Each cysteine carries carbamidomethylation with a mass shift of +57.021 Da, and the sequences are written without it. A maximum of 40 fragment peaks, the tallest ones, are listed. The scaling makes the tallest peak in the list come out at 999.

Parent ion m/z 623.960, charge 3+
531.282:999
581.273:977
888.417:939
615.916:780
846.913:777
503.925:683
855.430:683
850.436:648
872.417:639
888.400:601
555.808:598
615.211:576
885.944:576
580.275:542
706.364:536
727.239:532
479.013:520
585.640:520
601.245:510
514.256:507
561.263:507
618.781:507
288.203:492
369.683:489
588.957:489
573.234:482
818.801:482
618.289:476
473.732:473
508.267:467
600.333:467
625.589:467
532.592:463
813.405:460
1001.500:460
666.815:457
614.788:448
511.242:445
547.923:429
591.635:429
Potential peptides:
1. CSGSIIHNLNNEQDIR, more likely than not
Observed mass: 1868.858 Da
Fragment matches:
288.203,y2
514.256,y4-NH3
531.282,y4
618.289,b6
846.913,y15-NH3++
855.430,y15++
888.417,y7
1001.500,y8

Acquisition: The peptides come from proteins digested with trypsin. Recorded on timsTOF Pro.